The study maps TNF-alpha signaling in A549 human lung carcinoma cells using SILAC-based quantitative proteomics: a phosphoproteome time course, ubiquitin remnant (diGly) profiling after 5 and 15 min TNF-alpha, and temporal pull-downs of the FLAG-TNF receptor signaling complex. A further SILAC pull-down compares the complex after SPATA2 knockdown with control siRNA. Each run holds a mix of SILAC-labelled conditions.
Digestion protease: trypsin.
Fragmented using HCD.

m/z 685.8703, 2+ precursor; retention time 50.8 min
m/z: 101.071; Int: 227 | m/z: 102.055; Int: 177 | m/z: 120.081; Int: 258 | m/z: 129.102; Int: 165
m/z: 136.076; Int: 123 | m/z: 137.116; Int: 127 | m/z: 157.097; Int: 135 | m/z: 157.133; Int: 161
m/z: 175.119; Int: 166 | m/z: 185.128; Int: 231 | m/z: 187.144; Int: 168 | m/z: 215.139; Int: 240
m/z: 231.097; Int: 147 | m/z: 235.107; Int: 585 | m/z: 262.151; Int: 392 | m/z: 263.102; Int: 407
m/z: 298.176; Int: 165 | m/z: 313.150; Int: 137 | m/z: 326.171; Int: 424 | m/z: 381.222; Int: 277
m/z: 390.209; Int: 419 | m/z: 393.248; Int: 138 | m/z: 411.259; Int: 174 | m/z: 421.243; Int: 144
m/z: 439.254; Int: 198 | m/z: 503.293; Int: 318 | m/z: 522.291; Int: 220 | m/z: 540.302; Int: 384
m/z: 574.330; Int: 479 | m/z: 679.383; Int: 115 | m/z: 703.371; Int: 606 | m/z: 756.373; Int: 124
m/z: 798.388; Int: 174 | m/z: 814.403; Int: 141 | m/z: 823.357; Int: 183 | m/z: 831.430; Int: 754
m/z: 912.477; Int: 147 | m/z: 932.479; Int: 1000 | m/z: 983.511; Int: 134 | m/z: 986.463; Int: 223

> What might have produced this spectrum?
#1 (-17.03)-QLTLTQEALQSR (99%)

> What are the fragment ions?
mz,ion
175.119,y1 +R
262.151,y2 +S
390.209,y3 +Q
503.293,y4 +L
574.330,y5 +A
703.371,y6 +E
831.430,y7 +Q
932.479,y8 +T
326.171,b3 +(-17.03)-QLT
439.254,b4 +L
540.302,b5 +T
814.403,y7-NH3
421.243,b4-H2O
522.291,b5-H2O
298.176,a3
411.259,a4
157.133,int AL-CO
185.128,int AL
187.144,int LT-CO
215.139,int LT
101.071,imm. Q
102.055,imm. E